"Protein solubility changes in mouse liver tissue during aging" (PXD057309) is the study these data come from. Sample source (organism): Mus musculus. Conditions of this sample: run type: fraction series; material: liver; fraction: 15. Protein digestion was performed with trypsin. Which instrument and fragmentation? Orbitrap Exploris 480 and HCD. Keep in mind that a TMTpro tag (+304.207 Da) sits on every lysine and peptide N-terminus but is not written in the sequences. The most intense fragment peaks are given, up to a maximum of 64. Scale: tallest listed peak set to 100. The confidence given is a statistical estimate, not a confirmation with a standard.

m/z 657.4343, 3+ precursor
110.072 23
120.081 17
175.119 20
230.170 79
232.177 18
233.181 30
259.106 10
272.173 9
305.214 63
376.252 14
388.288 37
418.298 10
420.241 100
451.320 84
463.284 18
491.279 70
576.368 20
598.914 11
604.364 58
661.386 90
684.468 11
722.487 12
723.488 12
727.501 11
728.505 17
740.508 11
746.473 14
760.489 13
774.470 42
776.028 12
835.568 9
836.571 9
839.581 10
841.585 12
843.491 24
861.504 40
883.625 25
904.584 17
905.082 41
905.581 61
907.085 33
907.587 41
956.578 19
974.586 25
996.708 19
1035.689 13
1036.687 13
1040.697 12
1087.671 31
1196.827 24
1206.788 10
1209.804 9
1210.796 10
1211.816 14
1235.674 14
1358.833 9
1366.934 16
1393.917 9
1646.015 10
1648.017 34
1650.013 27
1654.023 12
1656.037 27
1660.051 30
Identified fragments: y1 +K (451.320); y2 +K (883.625); y3 +L (996.708); y5 +SL (1196.827); y5++ (598.914); y7 +GI (1366.934); y8++ +I (740.508); y9++ +A (776.028); b1 +D (420.241); b2 +A (491.279); b3 +I (604.364); b4 +G (661.386); b5 +I (774.470); b6 +S (861.504); b7 +L (974.586); b8 +L (1087.671); b9++ +K (760.489); b6-H2O (843.491); b7-H2O (956.578); a2 (463.284); a3 (576.368); a5 (746.473); tag ion (305.214)
Top hit: DAIGISLLKK
Chance of being right: 99%
Modified residues: only the fixed ones; Chemical formula: C72[13C]21H163N15[15N]6O23; Calculated monoisotopic mass: 1969.2757 Da; Backbone bonds with an ion: 9 of 9; Species: Mus musculus; Observed mass: 1969.281 Da